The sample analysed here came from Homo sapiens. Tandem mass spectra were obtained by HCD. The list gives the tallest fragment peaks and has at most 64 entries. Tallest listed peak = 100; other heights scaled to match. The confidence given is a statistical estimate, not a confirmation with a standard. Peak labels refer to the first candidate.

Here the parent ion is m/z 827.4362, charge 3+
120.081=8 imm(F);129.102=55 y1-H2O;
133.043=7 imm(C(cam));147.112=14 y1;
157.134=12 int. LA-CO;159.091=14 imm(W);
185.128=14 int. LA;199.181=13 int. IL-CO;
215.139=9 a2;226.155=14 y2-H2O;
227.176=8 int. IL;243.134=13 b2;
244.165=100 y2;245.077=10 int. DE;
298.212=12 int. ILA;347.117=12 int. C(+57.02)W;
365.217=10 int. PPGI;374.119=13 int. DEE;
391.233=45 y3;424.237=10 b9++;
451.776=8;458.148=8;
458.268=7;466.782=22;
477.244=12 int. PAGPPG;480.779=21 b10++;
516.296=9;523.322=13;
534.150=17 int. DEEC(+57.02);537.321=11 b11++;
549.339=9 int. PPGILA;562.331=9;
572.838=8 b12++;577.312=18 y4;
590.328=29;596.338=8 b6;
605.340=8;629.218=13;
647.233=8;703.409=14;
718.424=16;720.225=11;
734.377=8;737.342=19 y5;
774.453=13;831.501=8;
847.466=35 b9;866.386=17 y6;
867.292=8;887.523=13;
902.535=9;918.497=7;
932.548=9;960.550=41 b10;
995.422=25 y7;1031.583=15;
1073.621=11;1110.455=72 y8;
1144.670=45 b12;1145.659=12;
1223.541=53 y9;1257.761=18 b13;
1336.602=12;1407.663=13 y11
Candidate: IEKPAGPPGILALLDEEC(+57.02)WFPK
Posterior probability: 0.99
Source protein: Myosin-9 (MYH9, P35579)
Protein's organism: Homo sapiens
Observed mass: 2479.287 Da